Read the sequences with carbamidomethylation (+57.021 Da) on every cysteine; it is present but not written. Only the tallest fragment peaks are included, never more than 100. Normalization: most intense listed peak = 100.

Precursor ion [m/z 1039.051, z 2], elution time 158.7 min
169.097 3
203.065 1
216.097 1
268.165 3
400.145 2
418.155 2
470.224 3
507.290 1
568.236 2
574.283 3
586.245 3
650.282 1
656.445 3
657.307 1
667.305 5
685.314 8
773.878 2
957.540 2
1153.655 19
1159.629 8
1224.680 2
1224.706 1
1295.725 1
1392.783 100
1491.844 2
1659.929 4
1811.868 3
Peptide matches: {"SDSQPAVPAAPVGEDIALAIR": 0.90}
Modified residues: none; Chemical formula: C90H149N25O31; Calculated monoisotopic mass: 2076.0851 Da; Bonds covered: 8 of 20; Protein match: ABC transporter (APY09_06760, A0A0V8RT26); Location: 2-22; Protein's organism: Schaalia odontolytica; Neutral mass: 2076.087 Da; Stretches of unproven order: S1-D2, S3-Q4, P5-A6, P11-V12, G13-D15, I16-R21
Identified fragments:
169.097  internal-PA
203.065  b2+
216.097  internal-SQ
268.165  internal-PAV
400.145  b4-H2O+
418.155  b4+
507.290  internal-PAVPAA
568.236  b6-H2O+
586.245  b6+
656.445  y6+
667.305  b7-H2O+
685.314  b7+
957.540  y9+
1153.655  y11+
1295.725  y13+
1392.783  y14+
1491.844  y15+
1659.929  y17+

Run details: Sample organism: Schaalia odontolytica. Protein cleavage by trypsin. The experiment used Orbitrap Fusion as its mass spectrometer.